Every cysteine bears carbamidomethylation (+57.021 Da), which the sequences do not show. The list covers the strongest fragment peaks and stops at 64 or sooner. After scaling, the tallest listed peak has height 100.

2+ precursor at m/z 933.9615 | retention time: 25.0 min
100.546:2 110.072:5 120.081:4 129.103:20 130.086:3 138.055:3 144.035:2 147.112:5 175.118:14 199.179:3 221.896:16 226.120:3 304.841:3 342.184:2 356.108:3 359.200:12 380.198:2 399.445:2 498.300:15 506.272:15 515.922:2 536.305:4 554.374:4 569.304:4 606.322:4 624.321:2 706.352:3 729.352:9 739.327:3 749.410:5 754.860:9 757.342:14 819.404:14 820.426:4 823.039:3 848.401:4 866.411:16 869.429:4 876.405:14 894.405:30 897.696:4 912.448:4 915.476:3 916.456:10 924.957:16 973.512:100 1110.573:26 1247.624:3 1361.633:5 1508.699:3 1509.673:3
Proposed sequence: TKESSSHHPGIAEFPSR [very likely]
Mods: none
Formula: C80H123N25O27
Calculated mass: 1865.9020 Da
Matched intensity: 66%
Backbone bonds with an ion: 7 of 16
Protein match: Fibrinogen alpha chain (FGA, P02671)
Residues: 557-573
Taxon: Homo sapiens
Precursor neutral mass: 1865.908 Da
Order not fixed by the main ion series: T1-S6, P9-I11, A12-E13, P15-S16
Fragment matches:
110.072: immonium H
120.081: immonium F
175.118: y1
342.184: y3-NH3
359.200: y3
506.272: y4
624.321: y11^2
706.352: y6
729.352: a7
739.327: b7-H2O
754.860: b14^2
757.342: b7
866.411: a8
876.405: b8-H2O
894.405: b8
924.957: prec-H2O^2
973.512: y9
1110.573: y10
1247.624: y11
1361.633: b13
1508.699: b14

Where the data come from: Taxon: Homo sapiens. The peptide ions were fragmented by HCD.